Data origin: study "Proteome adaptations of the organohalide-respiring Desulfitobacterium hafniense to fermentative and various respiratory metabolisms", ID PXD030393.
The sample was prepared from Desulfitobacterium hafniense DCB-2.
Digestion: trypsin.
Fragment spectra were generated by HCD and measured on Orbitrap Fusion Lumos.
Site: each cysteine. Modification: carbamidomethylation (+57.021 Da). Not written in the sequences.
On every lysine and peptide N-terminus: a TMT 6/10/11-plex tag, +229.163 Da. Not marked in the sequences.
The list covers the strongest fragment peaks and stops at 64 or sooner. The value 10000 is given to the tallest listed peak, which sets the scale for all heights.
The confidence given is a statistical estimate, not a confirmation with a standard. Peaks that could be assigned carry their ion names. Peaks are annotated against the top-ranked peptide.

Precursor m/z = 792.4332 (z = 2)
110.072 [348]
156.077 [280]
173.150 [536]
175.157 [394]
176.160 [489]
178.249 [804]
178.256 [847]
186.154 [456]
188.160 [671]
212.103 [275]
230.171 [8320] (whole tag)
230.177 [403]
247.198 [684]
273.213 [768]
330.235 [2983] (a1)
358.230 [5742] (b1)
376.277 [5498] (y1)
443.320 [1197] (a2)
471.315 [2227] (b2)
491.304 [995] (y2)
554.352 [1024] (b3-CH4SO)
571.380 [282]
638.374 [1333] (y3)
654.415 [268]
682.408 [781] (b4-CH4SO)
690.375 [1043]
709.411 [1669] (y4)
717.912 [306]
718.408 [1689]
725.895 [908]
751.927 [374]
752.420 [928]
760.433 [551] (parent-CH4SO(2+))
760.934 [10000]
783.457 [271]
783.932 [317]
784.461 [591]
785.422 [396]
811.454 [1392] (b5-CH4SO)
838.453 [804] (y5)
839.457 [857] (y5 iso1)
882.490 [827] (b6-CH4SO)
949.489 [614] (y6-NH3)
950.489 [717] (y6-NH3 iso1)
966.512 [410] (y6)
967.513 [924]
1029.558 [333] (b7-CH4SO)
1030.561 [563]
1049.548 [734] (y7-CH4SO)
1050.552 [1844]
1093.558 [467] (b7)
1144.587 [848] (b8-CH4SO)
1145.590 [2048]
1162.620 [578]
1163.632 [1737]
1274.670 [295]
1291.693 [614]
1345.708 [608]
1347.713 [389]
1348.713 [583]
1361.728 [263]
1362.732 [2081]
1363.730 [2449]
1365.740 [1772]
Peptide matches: {"QLM(+15.99)QEAFDK": "99%"}
PTMs: oxidation on M3 | Monoisotopic mass: 1582.8431 Da | Share of listed intensity explained: 50% | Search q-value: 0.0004 | From protein: TRAP dicarboxylate transporter-DctP subunit (Dhaf_1241, B8G183) | Measured neutral mass: 1582.852 Da | Order not shown by the fragments: none